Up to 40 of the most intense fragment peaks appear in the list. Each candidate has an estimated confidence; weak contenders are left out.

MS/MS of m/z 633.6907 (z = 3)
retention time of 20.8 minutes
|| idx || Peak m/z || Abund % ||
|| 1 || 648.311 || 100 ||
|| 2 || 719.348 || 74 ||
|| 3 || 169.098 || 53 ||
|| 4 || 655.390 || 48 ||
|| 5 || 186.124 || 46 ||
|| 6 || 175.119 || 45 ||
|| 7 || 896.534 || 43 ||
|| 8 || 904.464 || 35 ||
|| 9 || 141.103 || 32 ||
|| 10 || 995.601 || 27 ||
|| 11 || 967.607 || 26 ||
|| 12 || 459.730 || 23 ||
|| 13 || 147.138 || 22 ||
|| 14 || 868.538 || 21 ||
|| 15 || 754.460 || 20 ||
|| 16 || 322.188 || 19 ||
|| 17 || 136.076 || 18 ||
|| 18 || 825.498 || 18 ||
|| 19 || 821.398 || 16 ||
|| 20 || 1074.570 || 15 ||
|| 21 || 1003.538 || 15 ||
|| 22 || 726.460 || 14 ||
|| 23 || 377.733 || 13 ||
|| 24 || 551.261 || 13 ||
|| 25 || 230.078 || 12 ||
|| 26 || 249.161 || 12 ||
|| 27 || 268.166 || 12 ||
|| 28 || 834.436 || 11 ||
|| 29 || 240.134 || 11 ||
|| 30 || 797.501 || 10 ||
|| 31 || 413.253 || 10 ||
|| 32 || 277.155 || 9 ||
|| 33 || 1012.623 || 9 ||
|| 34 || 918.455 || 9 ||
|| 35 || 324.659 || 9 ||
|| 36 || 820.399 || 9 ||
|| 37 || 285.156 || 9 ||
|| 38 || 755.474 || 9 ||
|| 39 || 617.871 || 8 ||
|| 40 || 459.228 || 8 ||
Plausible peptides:
1) LRGTLNVAAVK[Carbamidomethyl]APGFGDR - 0.90
Mods: carbamidomethylation on K11; Backbone bonds with an ion: 9 of 17; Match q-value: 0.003; Protein: Chaperonin GroEL (groEL, A0A0K2G9S5); Protein positions: 266-283; Observed mass: 1898.050 Da; Residues the ladder does not order: L1-N6, G14-D17
Explained peaks:
141.10	int AP-CO
169.10	int AP
175.12	y1
285.16	int NVA
324.66	y6^2
377.73	b7^2
413.25	b8^2
551.26	y5
617.87	b12-NH3^2
648.31	y6
655.39	b6
719.35	y7
726.46	a7
754.46	b7
797.50	a8
825.50	b8
868.54	a9
896.53	b9
904.46	y8
967.61	a10
995.60	b10
1003.54	y9
1074.57	y10

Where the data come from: Species sampled: Nitrospira moscoviensis. Recorded for this sample: strain: M-1; genome: NZ_CP011801.1; material: cells; medium: NOB mineral salts medium with nitrite; setting: membrane bioreactor, steady state; extract: membrane protein fraction (DDM solubilised). Peptides were produced with trypsin as the protease. Note that the instrument was Q Exactive.